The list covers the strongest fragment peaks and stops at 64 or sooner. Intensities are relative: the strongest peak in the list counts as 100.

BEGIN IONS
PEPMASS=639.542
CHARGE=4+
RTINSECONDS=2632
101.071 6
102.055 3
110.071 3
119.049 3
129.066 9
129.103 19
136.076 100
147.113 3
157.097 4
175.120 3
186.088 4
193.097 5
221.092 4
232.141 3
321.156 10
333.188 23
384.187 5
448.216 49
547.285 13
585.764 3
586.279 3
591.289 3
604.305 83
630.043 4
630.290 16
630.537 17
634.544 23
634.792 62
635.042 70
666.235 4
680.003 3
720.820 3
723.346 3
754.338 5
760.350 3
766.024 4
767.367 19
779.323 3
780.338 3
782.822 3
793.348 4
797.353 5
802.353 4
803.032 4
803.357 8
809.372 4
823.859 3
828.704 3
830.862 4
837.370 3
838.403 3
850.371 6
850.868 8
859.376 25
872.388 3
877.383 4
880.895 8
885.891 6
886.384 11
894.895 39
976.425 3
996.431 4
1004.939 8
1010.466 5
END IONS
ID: AGGYSDDINKQHDTTNAYGVDTGR
Confidence in the match: confident
Elemental formula: C105H159N33O42; Cleavages seen: 14 of 23; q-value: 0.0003; Peptide ends: one end was not made by the enzyme; Order taken from the database: Y4-D7, N9-T15
Labelled peaks: a2 101.07, immonium H 110.07, b2 129.07, int(GV-CO) 129.10, immonium Y 136.08, int(GV) 157.10, y1 175.12, b3 186.09, int(GY-CO) 193.10, int(GY) 221.09, y2 232.14, y3 333.19, y7++ 384.19, y4 448.22, y5 547.29, y6 604.31, b12-H2O++ 634.79, parent-H2O++++ 635.04, b7 666.24, y7 767.37, b8 779.32, b15-H2O++ 793.35, b15++ 802.35, y23+++ 828.70, y8 838.40, b16-H2O++ 850.37, b16-NH3++ 850.87, b16++ 859.38, b17-H2O++ 885.89, b17-NH3++ 886.38, b17++ 894.90, b18++ 976.43, b19-NH3++ 996.43, b19++ 1004.94

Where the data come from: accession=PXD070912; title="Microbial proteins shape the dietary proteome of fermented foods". The protein sample was treated with trypsin for digestion. The spectra come from Orbitrap Exploris 480, and fragmentation was by HCD.